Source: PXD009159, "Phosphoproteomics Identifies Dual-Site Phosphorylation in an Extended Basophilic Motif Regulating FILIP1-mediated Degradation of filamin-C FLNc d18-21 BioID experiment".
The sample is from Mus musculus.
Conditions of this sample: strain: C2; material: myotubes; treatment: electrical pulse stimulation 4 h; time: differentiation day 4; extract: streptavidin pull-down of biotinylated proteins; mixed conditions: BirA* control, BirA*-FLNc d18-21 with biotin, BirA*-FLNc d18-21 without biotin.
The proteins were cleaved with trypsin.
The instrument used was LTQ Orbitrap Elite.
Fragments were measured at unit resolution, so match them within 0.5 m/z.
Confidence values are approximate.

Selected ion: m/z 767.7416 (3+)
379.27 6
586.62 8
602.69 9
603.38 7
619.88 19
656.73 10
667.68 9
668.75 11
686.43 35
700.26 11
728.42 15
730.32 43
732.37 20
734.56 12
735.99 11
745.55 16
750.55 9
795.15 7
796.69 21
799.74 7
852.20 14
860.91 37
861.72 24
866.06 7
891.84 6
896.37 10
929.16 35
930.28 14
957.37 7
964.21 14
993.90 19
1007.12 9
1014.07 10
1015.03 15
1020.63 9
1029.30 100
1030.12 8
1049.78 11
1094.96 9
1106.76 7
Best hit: IMAEK(+8)EEEELLR(+10)PVTTTQR(+10) [99%]
Monoisotopic mass: 2300.2040 Da | Protein match: Titin (Ttn, A2ASS6) | Position in protein: 33985-34003 | Protein's organism: Mus musculus | Neutral mass: 2300.203 Da | Order not shown by the fragments: L10-R12, P13-R19
Peak annotations:
y10 2+ 602.69
y11 2+ 667.68
y12 2+ 732.37
y13 2+ 796.69
y14 2+ 860.91
y15 2+ 929.16
y15 3+ 619.88
y16 2+ 993.90
y17 2+ 1029.30
y17 3+ 686.43
y18 2+ 1094.96
y18 3+ 730.32
b12 2+ 745.55